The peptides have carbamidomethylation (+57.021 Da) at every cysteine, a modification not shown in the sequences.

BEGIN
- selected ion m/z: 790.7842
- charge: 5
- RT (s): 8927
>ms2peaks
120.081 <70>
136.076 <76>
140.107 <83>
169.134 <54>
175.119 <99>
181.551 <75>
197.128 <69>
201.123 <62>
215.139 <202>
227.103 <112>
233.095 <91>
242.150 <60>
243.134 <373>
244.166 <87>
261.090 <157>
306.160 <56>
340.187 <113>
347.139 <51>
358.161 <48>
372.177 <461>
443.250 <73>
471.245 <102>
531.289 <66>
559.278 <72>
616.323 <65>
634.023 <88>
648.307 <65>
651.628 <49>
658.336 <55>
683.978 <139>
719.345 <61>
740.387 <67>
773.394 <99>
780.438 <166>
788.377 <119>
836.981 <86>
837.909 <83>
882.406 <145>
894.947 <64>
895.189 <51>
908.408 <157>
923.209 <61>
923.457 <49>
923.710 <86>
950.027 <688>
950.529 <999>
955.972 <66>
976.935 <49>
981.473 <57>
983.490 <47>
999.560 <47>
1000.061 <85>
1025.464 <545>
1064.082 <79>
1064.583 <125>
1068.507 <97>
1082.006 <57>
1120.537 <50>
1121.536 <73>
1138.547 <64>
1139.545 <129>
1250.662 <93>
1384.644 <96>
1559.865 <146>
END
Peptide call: MEIVDHALHALTDEVIIPHSGWEREPNEDCK[Propionyl]PR (40%)
Measured neutral mass: 3948.885 Da
Ions assigned:
ion	m/z
y16^2	1025.464
y14^2	908.408
b2	261.090
y16^3	683.978
b14^2	788.377
y1	175.119
a2	233.095
b15^2	837.909
b10^2	559.278
y4	616.323
y18^2	1138.547
y17^2	1082.006
y15^2	976.935
y15^3	651.628

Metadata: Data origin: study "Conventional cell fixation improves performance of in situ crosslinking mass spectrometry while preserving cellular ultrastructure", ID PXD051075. Species in the dataset: Escherichia coli and Homo sapiens. Proteolysis: trypsin. Acquired on Orbitrap Eclipse with HCD.